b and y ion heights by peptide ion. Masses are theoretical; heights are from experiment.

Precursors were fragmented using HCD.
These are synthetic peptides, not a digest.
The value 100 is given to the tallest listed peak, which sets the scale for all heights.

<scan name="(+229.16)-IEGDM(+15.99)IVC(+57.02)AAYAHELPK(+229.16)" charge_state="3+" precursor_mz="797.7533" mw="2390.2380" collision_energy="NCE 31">
<productMz>376.276 426.761 462.279 473.328 543.811 586.413 644.345 715.455 838.902 852.514 903.424 923.551 959.966 960.481 1003.533 1086.615 1305.638 1468.701 1539.739</productMz>
<y>19 38 10 100 5 38 14 29 14 33 33 19 19 19 14 14 14 5 14</y>
<assignment>"y1" "y5^2" "y6^2" "y2" "y7^2" "y3" "b4" "y4" "b13^2" "y5" "b14^2" "y6" "b15^2" "y15^2" "b7" "y7" "b10" "b11" "b12"</assignment>
</scan>

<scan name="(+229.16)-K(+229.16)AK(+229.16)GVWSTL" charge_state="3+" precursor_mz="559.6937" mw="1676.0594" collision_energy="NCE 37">
<productMz>132.102 233.150 294.218 320.182 329.736 506.261 508.365 536.876 586.410 658.465 679.450 722.966 773.490 1019.609 1090.646</productMz>
<y>27 50 17 5 5 2 27 27 100 8 48 52 10 2 5</y>
<assignment>"y1" "y2" "b1^2" "y3" "b2^2" "y4" "b3^2" "b4^2" "b5^2" "b2" "b6^2" "b7^2" "b8^2" "y7" "y8"</assignment>
</scan>

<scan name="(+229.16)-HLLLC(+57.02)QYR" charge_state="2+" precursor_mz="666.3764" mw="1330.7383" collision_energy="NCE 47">
<productMz>175.119 338.182 353.744 367.229 466.241 480.313 593.397 626.271 706.481 739.356 852.440 965.524</productMz>
<y>57 15 2 100 8 78 55 8 12 8 12 13</y>
<assignment>"y1" "y2" "b4^2" "b1" "y3" "b2" "b3" "y4" "b4" "y5" "y6" "y7"</assignment>
</scan>

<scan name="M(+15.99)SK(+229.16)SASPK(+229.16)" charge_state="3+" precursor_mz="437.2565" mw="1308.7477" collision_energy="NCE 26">
<productMz>235.075 237.168 280.684 296.670 340.186 375.704 376.276 419.221 473.328 538.347 560.361 581.863 631.398 718.430 750.402</productMz>
<y>9 34 11 16 11 7 18 12 100 14 55 6 10 10 2</y>
<assignment>"b2" "y2^2" "y3^2" "b3^2" "b4^2" "b5^2" "y1" "b6^2" "y2" "y6^2" "y3" "y7^2" "y4" "y5" "b5"</assignment>
</scan>

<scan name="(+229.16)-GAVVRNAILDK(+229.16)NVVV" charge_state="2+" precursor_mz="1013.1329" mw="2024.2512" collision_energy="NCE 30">
<productMz>787.524 798.503 855.525 905.059 954.593 1238.742</productMz>
<y>57 14 29 86 100 57</y>
<assignment>"y5" "b11^2" "b12^2" "b13^2" "b14^2" "b10"</assignment>
</scan>

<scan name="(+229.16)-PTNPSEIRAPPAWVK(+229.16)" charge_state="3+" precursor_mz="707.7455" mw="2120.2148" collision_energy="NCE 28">
<productMz>331.215 376.276 428.271 463.787 475.344 542.314 562.817 598.335 633.898 661.423 726.398 730.907 732.461 790.462 823.946 829.513 847.483 855.441 873.480 898.007 926.566 968.525 997.603</productMz>
<y>4 86 11 42 25 33 56 16 100 22 10 6 13 32 10 32 13 60 11 12 64 13 17</y>
<assignment>"y3^2" "y1" "b2" "y6^2" "y2" "b3" "b8^2" "b9^2" "y9^2" "y3" "b5" "b12^2" "y4" "y12^2" "b13^2" "y5" "y13^2" "b6" "b14^2" "y14^2" "y6" "b7" "y7"</assignment>
</scan>

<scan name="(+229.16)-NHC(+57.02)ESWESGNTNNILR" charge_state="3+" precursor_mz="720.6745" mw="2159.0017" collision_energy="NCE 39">
<productMz>175.119 241.140 288.203 321.155 344.213 385.676 401.287 429.192 481.272 515.330 522.232 629.373 641.303 730.421 770.345 844.464 857.377 901.485 988.517 1043.457 1117.560 1303.639 1390.671</productMz>
<y>78 14 22 39 54 73 12 71 100 13 7 15 23 21 42 16 35 39 74 11 31 6 7</y>
<assignment>"y1" "b2^2" "y2" "b3^2" "b1" "b4^2" "y3" "b5^2" "b2" "y4" "b6^2" "y5" "b3" "y6" "b4" "y7" "b5" "y8" "y9" "b6" "y10" "y11" "y12"</assignment>
</scan>

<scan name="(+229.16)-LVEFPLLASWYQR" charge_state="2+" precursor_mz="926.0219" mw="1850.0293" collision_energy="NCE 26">
<productMz>175.119 343.254 442.323 571.365 652.320 718.434 739.352 810.389 923.473 928.570 1036.557 1041.655 1112.692 1133.610 1199.724 1280.679 1409.721 1508.790 1548.866 1676.925</productMz>
<y>16 77 61 87 6 84 13 16 10 13 3 23 16 100 13 55 52 55 3 10</y>
<assignment>"y1" "b1" "b2" "b3" "y4" "b4" "y5" "y6" "y7" "b6" "y8" "b7" "b8" "y9" "b9" "y10" "y11" "y12" "b11" "b12"</assignment>
</scan>